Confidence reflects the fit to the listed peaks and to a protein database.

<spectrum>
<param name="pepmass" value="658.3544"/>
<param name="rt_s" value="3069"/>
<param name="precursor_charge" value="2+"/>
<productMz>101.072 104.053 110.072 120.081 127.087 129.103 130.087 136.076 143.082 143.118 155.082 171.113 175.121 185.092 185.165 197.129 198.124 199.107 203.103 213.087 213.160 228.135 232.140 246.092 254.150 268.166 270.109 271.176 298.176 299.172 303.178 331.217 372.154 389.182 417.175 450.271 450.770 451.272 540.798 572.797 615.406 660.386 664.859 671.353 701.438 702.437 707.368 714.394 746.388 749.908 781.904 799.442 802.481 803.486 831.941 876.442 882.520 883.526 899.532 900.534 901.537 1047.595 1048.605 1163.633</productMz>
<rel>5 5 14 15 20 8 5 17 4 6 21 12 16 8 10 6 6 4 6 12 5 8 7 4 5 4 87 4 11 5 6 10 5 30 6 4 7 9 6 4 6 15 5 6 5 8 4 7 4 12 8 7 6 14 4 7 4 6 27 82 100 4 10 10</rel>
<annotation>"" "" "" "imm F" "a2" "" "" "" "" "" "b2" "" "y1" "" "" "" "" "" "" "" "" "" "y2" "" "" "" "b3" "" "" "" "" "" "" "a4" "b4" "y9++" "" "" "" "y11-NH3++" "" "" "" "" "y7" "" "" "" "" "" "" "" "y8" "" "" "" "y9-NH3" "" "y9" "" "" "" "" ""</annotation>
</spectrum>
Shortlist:
#1 GPDFPTSGLIVGR	confident, 99%
Calculated monoisotopic mass: 1314.6932 Da
Mass error: +0.8 ppm
Matched intensity: 32%
Cleavages seen: 7 of 12
From protein: DNA gyrase subunit A (gyrA, Q0RUP1)
Protein positions: 223-235
Taxon: Frankia alni

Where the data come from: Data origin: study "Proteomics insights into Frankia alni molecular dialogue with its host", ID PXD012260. This sample is of Frankia alni ACN14a origin. The sample: strain: ACN14a. Cleavage enzyme: trypsin. The measurements were made on Q Exactive.